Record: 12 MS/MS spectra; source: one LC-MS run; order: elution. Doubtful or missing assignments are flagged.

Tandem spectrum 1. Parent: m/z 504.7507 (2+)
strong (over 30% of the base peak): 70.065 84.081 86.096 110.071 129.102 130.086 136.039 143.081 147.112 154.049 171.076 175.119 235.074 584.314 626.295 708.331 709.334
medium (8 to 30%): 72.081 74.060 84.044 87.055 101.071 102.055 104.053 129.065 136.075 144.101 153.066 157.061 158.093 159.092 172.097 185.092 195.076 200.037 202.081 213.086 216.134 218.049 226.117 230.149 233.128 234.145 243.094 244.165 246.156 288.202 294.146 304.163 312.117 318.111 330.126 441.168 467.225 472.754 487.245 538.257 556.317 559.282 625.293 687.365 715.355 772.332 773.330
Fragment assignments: y1 147.112 | y2 294.146 | b5 584.314 | b6 715.355 | y1-H2O 129.102 | y1-NH3 130.086 | y2-CH4SO 230.149 | a5 556.317 | a6 687.365 | precursor-CH4SO(2+) 472.754 | imm. E-H2O 84.044 | imm. K-NH3 84.081 | imm. L/I 86.096 | imm. Q 101.071 | imm. E 102.055 | imm. M 104.053
Peptide matches:
* RLQGEMM[+15.9949]K, very likely, 90%
Bond coverage: 3 of 7

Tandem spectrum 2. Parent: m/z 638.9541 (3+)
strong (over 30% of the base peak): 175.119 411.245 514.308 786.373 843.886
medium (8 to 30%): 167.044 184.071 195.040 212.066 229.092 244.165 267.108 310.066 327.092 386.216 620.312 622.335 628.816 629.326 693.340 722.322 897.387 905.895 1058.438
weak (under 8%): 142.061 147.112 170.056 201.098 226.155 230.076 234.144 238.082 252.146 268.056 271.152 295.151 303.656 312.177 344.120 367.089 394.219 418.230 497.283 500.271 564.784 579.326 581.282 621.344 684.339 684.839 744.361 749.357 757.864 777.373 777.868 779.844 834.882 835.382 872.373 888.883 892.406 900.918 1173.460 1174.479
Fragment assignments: y1 147.112 | y2 244.165 | y4 514.308 | y6 744.361 | y8(2+) 500.271 | y9(2+) 564.784 | y10(2+) 628.816 | y11(2+) 693.340 | y12(2+) 757.864 | y13(2+) 786.373 | y14(2+) 843.886 | b2 229.092 | b3 344.120 | y2-H2O 226.155 | y4-NH3 497.283 | y10-NH3(2+) 620.312 | y11-H2O(2+) 684.339 | y13-H2O(2+) 777.373 | y14-H2O(2+) 834.882 | b2-NH3 212.066 | b3-NH3 327.092 | a2 201.098 | int(ND) 230.076 | int(NR) 271.152 | y11-H2O(2+) M+1 684.839 | y13-H2O(2+) M+1 777.868 | y14-H2O(2+) M+1 835.382
Peptide matches:
* NNDGEEQEVRDDNRPK, near certain, 99%
Bond coverage: 11 of 15

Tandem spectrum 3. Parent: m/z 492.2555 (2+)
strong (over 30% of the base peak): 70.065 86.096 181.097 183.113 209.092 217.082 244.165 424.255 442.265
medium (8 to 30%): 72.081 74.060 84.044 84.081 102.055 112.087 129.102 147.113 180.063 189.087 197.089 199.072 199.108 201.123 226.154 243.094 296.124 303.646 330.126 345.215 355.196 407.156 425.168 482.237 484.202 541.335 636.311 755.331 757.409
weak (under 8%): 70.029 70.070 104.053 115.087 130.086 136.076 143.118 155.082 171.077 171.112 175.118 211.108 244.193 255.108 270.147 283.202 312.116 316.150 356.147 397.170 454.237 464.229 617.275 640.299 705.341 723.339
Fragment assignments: y1 147.113 | y2 244.165 | y3 345.215 | y4 442.265 | y5 541.335 | y7 757.409 | y1-H2O 129.102 | y1-NH3 130.086 | y2-H2O 226.154 | y4-H2O 424.255 | b2-H2O 209.092 | b3-H2O 296.124 | b4-H2O 425.168 | a1 102.055 | a2 199.108 | int(SE-CO) 189.087 | int(SE-H2O) 199.072 | int(SE) 217.082 | int(SEV) 316.150 | imm. P 70.065 | imm. V 72.081 | imm. T 74.060 | imm. E-H2O 84.044 | imm. K-NH3 84.081
Peptide matches:
* EPSEVPTPK, near certain, 99%
Bond coverage: 6 of 8

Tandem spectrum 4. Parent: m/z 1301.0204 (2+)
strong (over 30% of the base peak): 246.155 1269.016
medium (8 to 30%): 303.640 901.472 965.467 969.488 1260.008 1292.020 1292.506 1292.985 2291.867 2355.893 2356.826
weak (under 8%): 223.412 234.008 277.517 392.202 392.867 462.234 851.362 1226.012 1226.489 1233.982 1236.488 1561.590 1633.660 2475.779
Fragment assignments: y2 246.155 | y4 462.234 | y7 851.362 | y20(2+) 1236.488 | b19 2355.893 | precursor-H2O(2+) 1292.020 | precursor-NH3(2+) 1292.506
Peptide matches:
* ESRQEEM[+15.9949]NSQQEEEEMETDAR, toss-up, 55%
* ESRQEEMNSQQEEEEM[+15.9949]ETDAR, long shot, 5%
Localization is not certain.

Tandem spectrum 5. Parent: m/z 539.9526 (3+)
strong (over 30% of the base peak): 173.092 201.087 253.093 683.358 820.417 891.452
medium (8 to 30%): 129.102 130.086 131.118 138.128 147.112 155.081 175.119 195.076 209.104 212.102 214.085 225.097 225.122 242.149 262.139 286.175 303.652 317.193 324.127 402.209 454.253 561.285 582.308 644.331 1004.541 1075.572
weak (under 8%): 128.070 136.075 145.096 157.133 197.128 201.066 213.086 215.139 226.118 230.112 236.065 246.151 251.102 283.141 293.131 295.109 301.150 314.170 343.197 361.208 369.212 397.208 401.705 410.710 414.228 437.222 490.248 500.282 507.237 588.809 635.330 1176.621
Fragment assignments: y1 175.119 | y3 317.193 | y4 454.253 | y5 582.308 | y6 683.358 | y7 820.417 | y7(2+) 410.710 | y8 891.452 | y9 1004.541 | y10 1075.572 | y11 1176.621 | y11(2+) 588.809 | b2 201.087 | b3 314.170 | y4-NH3 437.222 | y5-NH3(2+) 283.141 | y7-H2O(2+) 401.705 | y12-NH3(2+) 644.331 | a2 173.092 | a3 286.175 | int(AH) 209.104 | int(QT-H2O) 212.102 | int(QT) 230.112 | int(LQ) 242.149 | int(QTA) 301.150 | int(LQT) 343.197
Peptide matches:
* AELQTALAHTQHAAR, near certain, 99%
Bond coverage: 12 of 14

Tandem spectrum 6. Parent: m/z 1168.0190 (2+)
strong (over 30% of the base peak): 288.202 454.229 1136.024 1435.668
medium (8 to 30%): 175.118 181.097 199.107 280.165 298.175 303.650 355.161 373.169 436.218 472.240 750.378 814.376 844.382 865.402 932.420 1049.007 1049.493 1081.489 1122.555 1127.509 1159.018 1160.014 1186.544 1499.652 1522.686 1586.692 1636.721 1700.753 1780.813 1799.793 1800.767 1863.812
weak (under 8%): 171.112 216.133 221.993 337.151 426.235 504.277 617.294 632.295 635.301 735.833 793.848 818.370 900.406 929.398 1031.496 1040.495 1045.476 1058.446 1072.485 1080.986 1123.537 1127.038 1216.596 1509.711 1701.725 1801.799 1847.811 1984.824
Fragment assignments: y1 175.118 | y2 288.202 | y4 504.277 | y6 814.376 | y7 929.398 | y8 1058.446 | y9 1186.544 | y12 1499.652 | y13 1586.692 | y13(2+) 793.848 | y14 1700.753 | y15 1863.812 | y15(2+) 932.420 | b4 373.169 | b5 472.240 | b6 635.301 | b19(2+) 1080.986 | y6-CH4SO 750.378 | y7-CH4SO 865.402 | y12-CH4SO 1435.668 | y15-CH4SO 1799.793 | y15-CH4SO(2+) 900.406 | y18-NH3(2+) 1072.485 | b4-H2O 355.161 | b5-H2O 454.229 | b6-H2O 617.294 | b8-H2O 818.370 | precursor-CH4SO(2+) 1136.024 | precursor-H2O(2+) 1159.018 | int(PT-CO) 171.112 | int(PT-H2O) 181.097 | int(PT) 199.107 | int(PTV-H2O) 280.165 | int(PTV) 298.175 | b19(2+) M+1 1081.489
Peptide matches:
* SSPTVYNSPTDKEDYM[+15.9949]TDLR, near certain, 99%
Bond coverage: 12 of 19

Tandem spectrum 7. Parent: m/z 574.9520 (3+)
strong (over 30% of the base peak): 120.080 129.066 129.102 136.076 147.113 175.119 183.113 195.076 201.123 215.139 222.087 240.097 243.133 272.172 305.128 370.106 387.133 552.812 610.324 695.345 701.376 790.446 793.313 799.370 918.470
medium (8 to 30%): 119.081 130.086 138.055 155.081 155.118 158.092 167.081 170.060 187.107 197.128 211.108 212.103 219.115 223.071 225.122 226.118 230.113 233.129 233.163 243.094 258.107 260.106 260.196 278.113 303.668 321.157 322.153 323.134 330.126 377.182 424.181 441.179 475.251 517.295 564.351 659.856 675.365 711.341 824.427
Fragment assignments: y1 175.119 | y4 564.351 | y6 790.446 | y8(2+) 517.295 | y9(2+) 552.812 | y10(2+) 610.324 | y11(2+) 659.856 | b2 258.107 | y1-NH3 158.092 | y2-NH3 321.157 | b2-H2O 240.097 | b3-H2O 387.133 | a2 230.113 | imm. Y 136.076
Peptide matches:
* EQM[+15.9949]VDASRPELLYR, near certain, 99%
Bond coverage: 8 of 13

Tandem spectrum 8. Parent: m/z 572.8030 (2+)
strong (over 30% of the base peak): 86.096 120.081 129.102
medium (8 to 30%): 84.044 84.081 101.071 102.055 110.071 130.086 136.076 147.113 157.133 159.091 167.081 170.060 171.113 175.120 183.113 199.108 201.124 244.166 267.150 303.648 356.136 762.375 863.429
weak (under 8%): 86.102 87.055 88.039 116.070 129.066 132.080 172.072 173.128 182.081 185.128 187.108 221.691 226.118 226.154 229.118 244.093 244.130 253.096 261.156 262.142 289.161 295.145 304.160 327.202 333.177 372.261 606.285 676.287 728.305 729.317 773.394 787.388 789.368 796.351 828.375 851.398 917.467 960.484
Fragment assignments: y1 147.113 | y2 262.142 | y3 333.177 | y5 606.285 | y5(2+) 303.648 | y7 762.375 | y8 863.429 | y9 960.484 | b2 185.128 | y1-H2O 129.102 | y1-NH3 130.086 | y2-H2O 244.130 | a2 157.133 | imm. K-NH3 84.081 | imm. L/I 86.096 | imm. D 88.039 | imm. W 159.091
Peptide matches:
* LAPTGVSWADK, near certain, 99%
Bond coverage: 7 of 10

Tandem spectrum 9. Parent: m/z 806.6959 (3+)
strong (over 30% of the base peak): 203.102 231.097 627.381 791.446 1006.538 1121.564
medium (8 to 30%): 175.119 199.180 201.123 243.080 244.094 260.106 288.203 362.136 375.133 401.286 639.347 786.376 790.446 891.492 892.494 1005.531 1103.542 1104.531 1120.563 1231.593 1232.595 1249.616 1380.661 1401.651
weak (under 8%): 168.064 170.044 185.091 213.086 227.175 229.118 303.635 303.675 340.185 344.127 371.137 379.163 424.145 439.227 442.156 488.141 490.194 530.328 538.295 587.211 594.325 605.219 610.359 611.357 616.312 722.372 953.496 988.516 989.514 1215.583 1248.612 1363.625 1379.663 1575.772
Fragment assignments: y1 175.119 | y3 439.227 | y4 538.295 | y5 639.347 | y8 953.496 | b2 227.175 | a2 199.180
Peptide matches:
* LIEAEDNMNC[+57.0215]QM[+15.9949]SNITVTYR, likely, 80%
* LIEAEDNM[+15.9949]NC[+57.0215]QMSNITVTYR, long shot, 10%
Localization is not certain.
Probable co-eluting peptide: TEMQDNTYPEILR/2 at m/z 805.38, with b2 231.097 | y2 288.203 | b3 362.136 | y3 401.286 | b4 490.194 | y4 530.328 | b5 605.219 | y5 627.381 | y6 790.446 | y7 891.492 | y8 1005.531 | y9 1120.563 | y10 1248.612 | y11 1379.663

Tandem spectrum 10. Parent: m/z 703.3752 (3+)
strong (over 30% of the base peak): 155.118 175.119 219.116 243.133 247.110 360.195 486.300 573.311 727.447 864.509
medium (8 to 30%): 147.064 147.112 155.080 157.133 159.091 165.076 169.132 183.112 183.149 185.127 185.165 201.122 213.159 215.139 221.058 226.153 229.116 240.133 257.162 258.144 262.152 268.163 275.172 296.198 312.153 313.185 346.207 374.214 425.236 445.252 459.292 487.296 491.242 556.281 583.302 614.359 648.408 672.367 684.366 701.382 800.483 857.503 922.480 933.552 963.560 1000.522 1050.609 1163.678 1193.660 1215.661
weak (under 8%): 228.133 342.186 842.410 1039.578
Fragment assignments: y1 147.112 | y2 275.172 | y3 346.207 | y4 459.292 | y7 800.483 | y10 1193.660 | b2 247.110 | b3 360.195 | b6 573.311 | y2-H2O 257.162 | y2-NH3 258.144 | y9-NH3 1039.578 | b2-CH4SO 183.112 | b3-CH4SO 296.198 | b3-H2O 342.186 | a2 219.116 | int(LAQ) 313.185
Peptide matches:
* M[+15.9949]VLAAAGGVEHQQLLDLAQK, very likely, 90%
Bond coverage: 9 of 19

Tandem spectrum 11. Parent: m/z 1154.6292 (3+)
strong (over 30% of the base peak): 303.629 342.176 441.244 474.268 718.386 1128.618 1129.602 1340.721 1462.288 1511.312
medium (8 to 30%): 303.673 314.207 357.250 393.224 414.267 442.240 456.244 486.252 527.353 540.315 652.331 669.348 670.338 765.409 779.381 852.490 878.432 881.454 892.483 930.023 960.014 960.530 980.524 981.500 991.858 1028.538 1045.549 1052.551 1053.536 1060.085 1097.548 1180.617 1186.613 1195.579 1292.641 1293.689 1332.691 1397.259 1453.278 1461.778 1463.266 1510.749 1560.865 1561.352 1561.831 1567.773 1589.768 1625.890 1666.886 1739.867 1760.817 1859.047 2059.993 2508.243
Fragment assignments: y4 474.268 | y17(2+) 960.014 | y18(2+) 1028.538 | y20(2+) 1128.618 | y24(2+) 1340.721 | y25(2+) 1397.259 | y26(2+) 1461.778 | y27(2+) 1511.312 | y28(2+) 1560.865 | b3 342.176 | b4 441.244 | b5 540.315 | b6 669.348 | b12 1293.689 | y26-NH3(2+) 1453.278 | b6-NH3 652.331 | b7-NH3 765.409 | int(QVVE) 456.244 | y26(2+) M+1 1462.288
Peptide matches:
* NVQVVELPIVDSLHPRPPYLPLAVPEDLADR, very likely, 90%
Bond coverage: 10 of 30

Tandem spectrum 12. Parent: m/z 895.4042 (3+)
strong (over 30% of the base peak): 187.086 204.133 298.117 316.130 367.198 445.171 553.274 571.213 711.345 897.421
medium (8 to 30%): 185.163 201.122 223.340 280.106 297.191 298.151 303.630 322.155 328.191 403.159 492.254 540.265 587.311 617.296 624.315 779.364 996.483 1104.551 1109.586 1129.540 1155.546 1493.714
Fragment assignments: y2 204.133 | y3 367.198 | y4 553.274 | y5 624.315 | y6 711.345 | y7 897.421 | y8 996.483 | y9 1109.586 | b2 316.130 | b3 445.171 | b2-H2O 298.117 | b5-H2O 571.213 | int(WES) 403.159
Peptide matches:
* [+42.0106]-SWESGAGPGLGSQGM[+15.9949]DLVWSAWYGK, very likely, 90%
Bond coverage: 10 of 24

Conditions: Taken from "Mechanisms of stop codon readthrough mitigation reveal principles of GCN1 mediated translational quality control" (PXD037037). Species listed for the study: Caenorhabditis elegans and Homo sapiens. The protein sample was treated with trypsin for digestion. MS instrument: Q Exactive HF | fragmentation: HCD.